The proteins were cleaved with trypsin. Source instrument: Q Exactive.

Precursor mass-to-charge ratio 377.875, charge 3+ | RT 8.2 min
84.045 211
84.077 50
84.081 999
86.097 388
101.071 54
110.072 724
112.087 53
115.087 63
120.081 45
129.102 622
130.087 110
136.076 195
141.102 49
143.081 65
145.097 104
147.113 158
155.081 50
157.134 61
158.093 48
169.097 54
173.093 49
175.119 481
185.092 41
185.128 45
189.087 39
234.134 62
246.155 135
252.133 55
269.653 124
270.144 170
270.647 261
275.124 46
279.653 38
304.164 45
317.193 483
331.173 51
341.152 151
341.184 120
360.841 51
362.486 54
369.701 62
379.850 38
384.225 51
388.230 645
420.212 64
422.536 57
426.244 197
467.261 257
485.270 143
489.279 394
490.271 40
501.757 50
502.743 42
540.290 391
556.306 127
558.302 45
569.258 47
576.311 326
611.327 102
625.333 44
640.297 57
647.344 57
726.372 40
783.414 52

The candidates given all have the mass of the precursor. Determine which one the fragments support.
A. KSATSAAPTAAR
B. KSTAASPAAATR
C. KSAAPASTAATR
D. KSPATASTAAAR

(D)
Matches among the b and y ions: 3 for A, 2 for B, 1 for C and 10 for D.

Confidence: 99%
Marked peaks:
84.081: K-NH3 immonium
112.087: R-NH3 immonium
158.093: y1-NH3
175.119: y1
234.134: b5-H2O 2+
246.155: y2
269.653: b6-H2O 2+
270.144: b6-NH3 2+
279.653: y6-H2O 2+
317.193: y3
341.184: internal-PATA
384.225: b4
388.230: y4
467.261: b5-H2O
485.270: b5
489.279: y5
556.306: b6
558.302: y6-H2O
576.311: y6
625.333: b7-H2O
647.344: y7
726.372: b8-H2O